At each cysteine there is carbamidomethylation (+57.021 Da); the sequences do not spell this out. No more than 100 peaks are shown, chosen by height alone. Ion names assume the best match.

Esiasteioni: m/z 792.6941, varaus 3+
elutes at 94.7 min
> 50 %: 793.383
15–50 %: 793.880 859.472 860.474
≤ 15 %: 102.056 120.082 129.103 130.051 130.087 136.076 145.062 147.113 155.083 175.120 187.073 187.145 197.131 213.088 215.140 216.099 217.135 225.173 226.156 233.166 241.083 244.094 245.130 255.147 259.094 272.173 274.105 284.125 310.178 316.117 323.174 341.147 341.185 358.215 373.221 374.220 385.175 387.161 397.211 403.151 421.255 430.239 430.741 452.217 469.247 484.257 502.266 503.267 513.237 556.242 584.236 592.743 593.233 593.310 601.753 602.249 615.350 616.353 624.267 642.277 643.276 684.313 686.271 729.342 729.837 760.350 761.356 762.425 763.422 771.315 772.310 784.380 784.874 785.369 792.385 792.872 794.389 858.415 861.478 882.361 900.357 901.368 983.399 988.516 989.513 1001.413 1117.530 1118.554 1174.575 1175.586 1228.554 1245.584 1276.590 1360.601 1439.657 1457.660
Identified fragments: 102.056: Imm-E | 120.082: Imm-F | 145.062: int. SG | 155.083: b(2) | 175.120: y(1) | 187.073: int. GE | 216.099: int. TN | 217.135: int. PF-CO | 241.083: int. EE-H2O | 245.130: int. PF | 255.147: y(2)-NH3 | 259.094: int. EE | 272.173: y(2) | 274.105: int. SGE | 284.125: b(3) | 316.117: int. GEE | 358.215: int. PFI | 373.221: y(3) | 385.175: b(4) | 403.151: int. SGEE | 430.239: y(7)++ | 430.741: y(7)++ isotope | 484.257: y(4)-H2O | 502.266: y(4) | 503.267: y(4) isotope | 513.237: b(5) | 615.350: y(5) | 616.353: y(5) isotope | 624.267: b(6)-H2O | 642.277: b(6) | 643.276: b(6) isotope | 762.425: y(6) | 763.422: y(6) isotope | 771.315: b(7) | 859.472: y(7) | 860.474: y(7) isotope | 861.478: y(7) 2nd isotope | 882.361: b(8)-H2O | 900.357: b(8) | 901.368: b(8) isotope | 983.399: b(9)-H2O | 988.516: y(8) | 989.513: y(8) isotope | 1001.413: b(9) | 1174.575: y(10) | 1175.586: y(10) isotope
Best hit: PGETQEEETNSGEEPFIETPR, very high, 99%
Mods: none | Calculated mass: 2375.0401 Da | Intensity explained: 43% | Backbone bonds with an ion: 17 of 20 | Source protein: Beclin-1 (BECN1, Q14457) | Protein positions: 54-74 | Organism: Homo sapiens | Neutral mass: 2375.060 Da | Order not fixed by the main ion series: P1-G2, N10-S11, G12-E13

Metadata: Organism of origin: Homo sapiens. Sample details: method: Q Exactive, LC-MS/MS. Enzyme: trypsin. Method used for fragmentation: HCD.